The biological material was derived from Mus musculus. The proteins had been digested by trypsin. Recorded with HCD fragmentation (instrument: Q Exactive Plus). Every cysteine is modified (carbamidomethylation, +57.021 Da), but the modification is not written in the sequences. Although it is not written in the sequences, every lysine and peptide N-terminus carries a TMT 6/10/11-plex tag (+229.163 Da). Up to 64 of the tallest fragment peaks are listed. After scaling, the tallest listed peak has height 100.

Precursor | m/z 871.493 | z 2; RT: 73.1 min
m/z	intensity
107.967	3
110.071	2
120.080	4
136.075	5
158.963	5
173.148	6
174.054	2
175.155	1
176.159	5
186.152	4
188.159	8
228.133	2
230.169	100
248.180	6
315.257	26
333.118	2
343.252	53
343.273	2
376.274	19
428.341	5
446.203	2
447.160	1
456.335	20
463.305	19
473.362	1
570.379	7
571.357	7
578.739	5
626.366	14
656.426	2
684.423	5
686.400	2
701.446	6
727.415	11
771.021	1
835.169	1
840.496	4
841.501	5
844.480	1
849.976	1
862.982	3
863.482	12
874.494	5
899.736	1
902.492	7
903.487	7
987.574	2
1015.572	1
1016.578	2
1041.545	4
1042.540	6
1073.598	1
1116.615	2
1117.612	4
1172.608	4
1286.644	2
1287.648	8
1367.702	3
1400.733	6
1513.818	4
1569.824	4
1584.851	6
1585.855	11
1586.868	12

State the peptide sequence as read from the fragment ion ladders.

Converting the precursor at m/z 871.493 (2+) to neutral mass gives 1740.971 Da.

y ladder as read from the C-terminus, with water plus a proton (19.018) as the base:
y1 376.274: +357.256 = K(+229.16)
y2 463.305: +87.031 = S
y3 626.366: +163.061 = Y
y4 727.415: +101.049 = T
y5 840.496: +113.081 = L/I
y? 1172.608: +332.112 = an unread stretch
y? 1286.644: +114.036 = N
Subtracting the last y ion from MH+: 455.33 = perhaps L/I + L/I, after taking off the terminal +229.16

b series, N-terminal end first, starting from the mass of a proton (1.007):
b1 343.252: +342.245 = L/I with the terminal +229.16
b2 456.335: +113.083 = L/I
b3 570.379: +114.044 = N
b4 684.423: +114.044 = N
b? 902.492: +218.069 = a gap consistent with A + M(+15.99), or M + S
b? 1015.572: +113.080 = L/I
b? 1116.615: +101.043 = T
Gap from the last b ion to MH+ - H2O: 607.35 = an unread stretch

The steps fix LLNN[218.069 Da]LTYSK, where a mass stands for residues that they leave open. I and L are not distinguished.

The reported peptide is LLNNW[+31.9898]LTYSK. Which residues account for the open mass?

The gap of 218.069 is W[+31.9898], calculated 218.069.
Total: 1740.982 Da calculated, 1740.971 Da from the precursor.

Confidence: good
Fragment matches: [(136.08, "imm. Y"), (228.13, "internal LN"), (230.17, "intact tag"), (315.26, "a1"), (333.12, "internal NW[+31.9898]"), (343.25, "b1"), (376.27, "y1"), (428.34, "a2"), (446.20, "internal NW[+31.9898]L"), (447.16, "internal NNW[+31.9898]"), (456.34, "b2"), (463.31, "y2"), (570.38, "b3"), (626.37, "y3"), (656.43, "a4"), (684.42, "b4"), (727.42, "y4"), (840.50, "y5"), (862.98, "precursor-17(2+)"), (874.49, "a5"), (902.49, "b5"), (987.57, "a6"), (1015.57, "b6"), (1041.55, "y6-17"), (1116.62, "b7"), (1172.61, "y7"), (1286.64, "y8")]